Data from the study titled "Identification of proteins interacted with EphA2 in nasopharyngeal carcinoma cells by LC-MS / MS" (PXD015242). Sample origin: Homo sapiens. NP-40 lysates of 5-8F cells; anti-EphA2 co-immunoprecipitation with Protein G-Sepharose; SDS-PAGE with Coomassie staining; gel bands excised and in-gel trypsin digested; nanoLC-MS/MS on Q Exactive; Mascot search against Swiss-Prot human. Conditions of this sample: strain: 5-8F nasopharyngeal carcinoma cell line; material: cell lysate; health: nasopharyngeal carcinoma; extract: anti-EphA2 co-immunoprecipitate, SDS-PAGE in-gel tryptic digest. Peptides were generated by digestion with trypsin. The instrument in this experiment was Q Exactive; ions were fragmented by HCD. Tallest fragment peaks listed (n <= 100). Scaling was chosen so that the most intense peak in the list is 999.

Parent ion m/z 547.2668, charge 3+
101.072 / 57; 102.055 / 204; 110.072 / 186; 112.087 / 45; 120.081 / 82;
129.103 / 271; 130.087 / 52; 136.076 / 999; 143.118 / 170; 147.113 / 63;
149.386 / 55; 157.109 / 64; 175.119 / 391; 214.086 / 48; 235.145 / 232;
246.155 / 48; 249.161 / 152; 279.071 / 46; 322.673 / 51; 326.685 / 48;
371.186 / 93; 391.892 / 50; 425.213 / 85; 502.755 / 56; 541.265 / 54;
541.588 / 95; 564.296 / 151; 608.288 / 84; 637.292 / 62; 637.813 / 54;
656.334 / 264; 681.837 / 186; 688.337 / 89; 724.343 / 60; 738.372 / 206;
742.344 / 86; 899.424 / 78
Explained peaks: y1 +R = 175.119 | y3 +SY = 425.213 | y5 +PD = 637.292 | y7 +YV = 899.424 | y12 2+ = 742.344 | b6 2+ = 371.186 | b10 2+ = 608.288 | y1-H2O = 157.109 | b6-NH3 = 724.343 | parent-H2O 3+ = 541.265 | parent-NH3 3+ = 541.588 | immonium R-NH3 = 112.087 | immonium Y = 136.076
Sequence: RPTDRDYVPDSYR 90%
Mods: none | Monoisotopic mass: 1638.7750 Da | Precursor mass error: +2.2 ppm | Matched intensity: 44% | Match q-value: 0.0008 | From protein: Protein PRRC2B (PRRC2B, Q5JSZ5) | Protein positions: 1249-1261 | Organism: Homo sapiens | Stretches of unproven order: P2-D6, Y7-V8, P9-D10, S11-Y12